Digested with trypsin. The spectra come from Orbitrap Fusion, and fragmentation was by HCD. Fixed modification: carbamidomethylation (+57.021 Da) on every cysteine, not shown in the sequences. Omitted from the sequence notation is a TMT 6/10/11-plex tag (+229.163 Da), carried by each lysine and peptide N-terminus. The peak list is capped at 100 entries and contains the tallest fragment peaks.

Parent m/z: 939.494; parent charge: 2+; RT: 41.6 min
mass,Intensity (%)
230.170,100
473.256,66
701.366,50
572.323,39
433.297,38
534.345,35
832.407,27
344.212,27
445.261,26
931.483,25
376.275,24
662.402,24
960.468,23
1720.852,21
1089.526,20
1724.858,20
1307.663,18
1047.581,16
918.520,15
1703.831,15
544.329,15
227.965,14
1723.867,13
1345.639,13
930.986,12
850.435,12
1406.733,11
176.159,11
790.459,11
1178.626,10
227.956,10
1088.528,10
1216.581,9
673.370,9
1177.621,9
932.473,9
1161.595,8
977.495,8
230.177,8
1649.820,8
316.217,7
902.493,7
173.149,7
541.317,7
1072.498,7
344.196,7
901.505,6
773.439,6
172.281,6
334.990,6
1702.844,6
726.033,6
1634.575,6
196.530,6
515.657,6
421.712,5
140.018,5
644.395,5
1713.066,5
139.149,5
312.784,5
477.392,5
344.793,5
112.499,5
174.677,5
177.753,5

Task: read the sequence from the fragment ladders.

The precursor is at m/z 939.494, its charge is 2+, and its neutral mass is 1876.973 Da.

y series, read from the C-terminus, starting from water plus a proton (19.018):
y1 376.275: +357.257 = K(+229.16)
y2 433.297: +57.022 = G
y3 534.345: +101.048 = T
y4 662.402: +128.057 = Q
y5 790.459: +128.057 = Q
y6 918.520: +128.061 = Q
y8 1177.621: +259.101 = a gap consistent with C(+57.02) + V, or M + Q
The last y ion falls 700.36 short of MH+, which corresponds to residues left unassigned

b ladder from the N-terminus, baseline proton = 1.007:
b1 344.212: +343.205 = N with the terminal +229.16
b2 473.256: +129.044 = E
b3 572.323: +99.067 = V
b4 701.366: +129.043 = E
b5 832.407: +131.041 = M
b6 960.468: +128.061 = Q
b7 1088.528: +128.060 = Q
b8 1216.581: +128.053 = Q

The peptide assignment is NEVEMQQQQTGK, for which the calculated mass is 1876.972 Da.

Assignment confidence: 0.99
Peak identities: 230.170 tag ion, 316.217 a(1), 344.212 b(1), 376.275 y(1), 433.297 y(2), 445.261 a(2), 473.256 b(2), 534.345 y(3), 544.329 a(3), 572.323 b(3), 644.395 y(4)-H2O, 662.402 y(4), 673.370 a(4), 701.366 b(4), 773.439 y(5)-NH3, 790.459 y(5), 832.407 b(5), 918.520 y(6), 930.986 prec-NH3²⁺, 931.483 prec-NH3²⁺ iso1, 932.473 a(6), 960.468 b(6), 1088.528 b(7), 1177.621 y(8), 1178.626 y(8) iso1, 1216.581 b(8)